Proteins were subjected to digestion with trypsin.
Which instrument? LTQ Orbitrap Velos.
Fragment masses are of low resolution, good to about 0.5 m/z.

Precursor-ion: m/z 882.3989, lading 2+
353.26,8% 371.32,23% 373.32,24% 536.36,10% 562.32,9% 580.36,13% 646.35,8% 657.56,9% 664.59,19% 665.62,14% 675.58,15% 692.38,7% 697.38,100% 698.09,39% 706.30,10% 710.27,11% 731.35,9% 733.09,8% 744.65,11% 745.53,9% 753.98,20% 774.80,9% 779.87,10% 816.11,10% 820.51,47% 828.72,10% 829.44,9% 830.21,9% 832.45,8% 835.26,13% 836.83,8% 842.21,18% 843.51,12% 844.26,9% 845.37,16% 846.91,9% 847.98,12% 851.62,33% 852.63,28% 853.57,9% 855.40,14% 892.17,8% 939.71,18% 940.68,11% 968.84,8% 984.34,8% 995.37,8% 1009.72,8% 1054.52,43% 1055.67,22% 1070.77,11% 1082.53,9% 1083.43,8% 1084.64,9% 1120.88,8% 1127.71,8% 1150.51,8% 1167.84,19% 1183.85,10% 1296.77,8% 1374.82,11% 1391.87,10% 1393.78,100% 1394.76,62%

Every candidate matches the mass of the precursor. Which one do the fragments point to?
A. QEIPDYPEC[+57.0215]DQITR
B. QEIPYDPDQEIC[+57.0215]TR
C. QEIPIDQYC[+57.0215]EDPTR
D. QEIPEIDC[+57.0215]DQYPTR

D, that is, QEIPEIDC[+57.0215]DQYPTR.

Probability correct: 99%
Peak annotations: 697.38 (y11++) | 1393.78 (y11) | 1394.76 (y11 isotope) | 1054.52 (y8) | 373.32 (y3) | 371.32 (b3) | 1055.67 (y8 isotope) | 753.98 (y12++) | 664.59 (y5) | 1167.84 (y9) | 939.71 (y7) | 580.36 (b5-NH3) | 710.27 (b6) | 940.68 (y7 isotope) | 1391.87 (b11) | 536.36 (y4) | 1082.53 (b9-H2O) | 1296.77 (y10) | 353.26 (b3-H2O) | 646.35 (y5-H2O) | 1150.51 (y9-NH3) | 692.38 (b6-H2O)